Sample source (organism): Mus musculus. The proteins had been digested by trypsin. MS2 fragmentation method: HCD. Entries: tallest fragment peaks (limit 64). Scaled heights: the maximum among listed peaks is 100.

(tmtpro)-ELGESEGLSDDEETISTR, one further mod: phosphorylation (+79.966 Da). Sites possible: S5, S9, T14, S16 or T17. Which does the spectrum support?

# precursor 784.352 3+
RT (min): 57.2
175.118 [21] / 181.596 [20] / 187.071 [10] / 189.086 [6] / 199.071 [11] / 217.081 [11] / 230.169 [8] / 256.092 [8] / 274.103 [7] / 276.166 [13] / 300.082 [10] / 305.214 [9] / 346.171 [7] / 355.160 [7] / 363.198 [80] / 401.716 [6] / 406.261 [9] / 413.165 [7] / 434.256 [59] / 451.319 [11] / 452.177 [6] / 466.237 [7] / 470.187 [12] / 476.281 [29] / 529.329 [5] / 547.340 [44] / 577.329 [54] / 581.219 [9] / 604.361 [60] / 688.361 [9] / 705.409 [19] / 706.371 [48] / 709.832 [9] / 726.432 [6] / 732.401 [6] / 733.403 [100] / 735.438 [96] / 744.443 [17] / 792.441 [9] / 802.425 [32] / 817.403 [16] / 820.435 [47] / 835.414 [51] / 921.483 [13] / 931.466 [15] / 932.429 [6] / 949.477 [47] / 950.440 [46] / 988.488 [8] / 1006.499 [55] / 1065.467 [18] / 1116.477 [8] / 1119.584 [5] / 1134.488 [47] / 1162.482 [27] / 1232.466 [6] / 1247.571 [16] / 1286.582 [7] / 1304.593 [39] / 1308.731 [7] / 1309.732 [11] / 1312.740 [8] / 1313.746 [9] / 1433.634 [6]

The modification is on S9: (tmtpro)-ELGESEGLS(ph)DDEETISTR. Fits S9, not S5: b5 at 820.435, b6 at 949.477 and b7 at 1006.499. Localization to S9 is in line with y5 at 577.329, y6 at 706.371 and y7 at 835.414; localization to T14 is not. Putting the modification on S9 matches y3 at 363.198, y5 at 577.329 and y7 at 835.414; putting it on S16 does not.

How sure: 0.99
Ion assignments: 175.118 y1, 187.071 GE internal, 189.086 ST internal, 199.071 ES-18 internal, 217.081 ES internal, 256.092 GES-18 internal, 274.103 GES internal, 276.166 y2, 305.214 cleaved tag, 346.171 y3-17, 363.198 y3, 406.261 a1, 434.256 b1, 476.281 y4, 529.329 b2-18, 547.340 b2, 577.329 y5, 604.361 b3, 688.361 y6-18, 705.409 a4, 706.371 y6, 733.403 b4, 792.441 a5, 802.425 b5-18, 817.403 y7-18, 820.435 b5, 835.414 y7, 921.483 a6, 931.466 b6-18, 932.429 y8-18, 949.477 b6, 950.440 y8, 988.488 b7-18, 1006.499 b7, 1065.467 y9, 1119.584 b8, 1134.488 y10-98, 1232.466 y10, 1247.571 y11-98, 1286.582 b9, 1304.593 y12-98, 1433.634 y13-98